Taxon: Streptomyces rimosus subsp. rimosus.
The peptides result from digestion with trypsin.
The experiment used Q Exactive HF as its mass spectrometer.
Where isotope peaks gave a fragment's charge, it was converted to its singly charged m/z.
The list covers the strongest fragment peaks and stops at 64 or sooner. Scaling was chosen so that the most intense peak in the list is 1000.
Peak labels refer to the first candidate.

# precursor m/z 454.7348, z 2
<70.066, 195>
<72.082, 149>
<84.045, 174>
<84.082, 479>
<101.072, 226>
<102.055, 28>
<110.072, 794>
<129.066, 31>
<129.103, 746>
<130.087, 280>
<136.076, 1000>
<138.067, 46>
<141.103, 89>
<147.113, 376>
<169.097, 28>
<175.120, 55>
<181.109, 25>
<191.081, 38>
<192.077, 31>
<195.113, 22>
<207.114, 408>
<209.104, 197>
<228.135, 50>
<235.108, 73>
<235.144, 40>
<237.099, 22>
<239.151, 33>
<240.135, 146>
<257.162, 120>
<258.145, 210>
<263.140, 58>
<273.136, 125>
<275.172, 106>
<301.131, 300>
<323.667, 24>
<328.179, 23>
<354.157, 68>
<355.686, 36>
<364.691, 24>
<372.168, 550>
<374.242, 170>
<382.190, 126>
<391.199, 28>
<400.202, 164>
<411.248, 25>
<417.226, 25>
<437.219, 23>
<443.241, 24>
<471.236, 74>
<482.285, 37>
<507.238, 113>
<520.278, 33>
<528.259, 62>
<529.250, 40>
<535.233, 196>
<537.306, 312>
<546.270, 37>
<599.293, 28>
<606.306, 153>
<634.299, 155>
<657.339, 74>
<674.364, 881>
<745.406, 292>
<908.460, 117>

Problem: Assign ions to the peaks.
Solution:
147.113: y1 +K
275.172: y2 +Q
374.242: y3 +V
537.306: y4 +Y
674.364: y5 +H
745.406: y6 +A
235.108: b2 +YA
372.168: b3 +H
535.233: b4 +Y
634.299: b5 +V
129.103: y1-H2O
130.087: y1-NH3
257.162: y2-H2O
258.145: y2-NH3
520.278: y4-NH3
657.339: y5-NH3
364.691: y6-NH3(2+)
354.157: b3-H2O
207.114: a2
507.238: a4
606.306: a5
908.460: prec
181.109: internal AH-CO
209.104: internal AH
228.135: internal VQ
235.144: internal YV-CO
263.140: internal YV
273.136: internal HY-CO
301.131: internal HY
391.199: internal YVQ
400.202: internal HYV
471.236: internal AHYV
528.259: internal HYVQ
72.082: Imm-V
84.045: Imm-Q-NH3
84.082: Imm-K-NH3
101.072: Imm-Q
110.072: Imm-H
136.076: Imm-Y

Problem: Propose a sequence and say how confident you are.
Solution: YAHYVQK 0.99

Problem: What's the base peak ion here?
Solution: m/z 136.076 is identified as Imm-Y, representing the immonium ion of tyrosine.

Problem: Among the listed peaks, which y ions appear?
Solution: y1, y2, y3, y4, y5 and y6.